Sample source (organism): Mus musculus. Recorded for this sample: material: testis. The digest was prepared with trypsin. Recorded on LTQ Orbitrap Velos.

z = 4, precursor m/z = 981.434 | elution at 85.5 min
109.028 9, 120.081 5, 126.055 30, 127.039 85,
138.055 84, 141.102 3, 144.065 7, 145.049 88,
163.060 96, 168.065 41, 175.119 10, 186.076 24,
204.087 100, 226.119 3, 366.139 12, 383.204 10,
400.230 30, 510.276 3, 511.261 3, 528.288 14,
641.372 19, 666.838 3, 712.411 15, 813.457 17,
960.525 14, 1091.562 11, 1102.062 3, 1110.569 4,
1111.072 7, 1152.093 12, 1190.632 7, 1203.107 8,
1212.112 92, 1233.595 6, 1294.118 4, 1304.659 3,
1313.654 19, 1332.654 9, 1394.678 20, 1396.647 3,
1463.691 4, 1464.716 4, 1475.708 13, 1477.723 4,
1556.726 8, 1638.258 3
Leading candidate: APPRN[Glycan:HexNAc2Hex8]YSMIVMFTALQPQR
How sure: 90%
Modifications: an N-glycan of composition HexNAc2Hex8 on N5
Monoisotopic mass: 3921.7157 Da
Share of listed intensity explained: 62%
Bond coverage: 9 of 18
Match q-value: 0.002
Protein match: Dolichyl-diphosphooligosaccharide--protein glycosyltransferase subunit TUSC3 (Tusc3, Q8BTV1)
Neutral mass: 3921.707 Da
Order taken from the database: A1-I9, P17-Q18
Peak annotations: immonium F (120.081); HexNAc fragment oxonium (138.055); a2+ (141.102); HexNAc fragment oxonium (144.065); HexNAc-2H2O oxonium (168.065); y1+ (175.119); HexNAc-H2O oxonium (186.076); HexNAc oxonium (204.087); internal QP (226.119); HexHexNAc oxonium (366.139); y3-NH3+ (383.204); y3+ (400.230); y4-H2O+ (510.276); y4-NH3+ (511.261); y4+ (528.288); y5+ (641.372); y6+ (712.411); y7+ (813.457); y8+ (960.525); y9+ (1091.562); Y0++ (1110.569); Y0++ M+1 (1111.072); y10+ (1190.632); Y1++ (1212.112); Y2++ (1313.654); Y3++ (1394.678); Y4++ (1475.708); Y5++ (1556.726)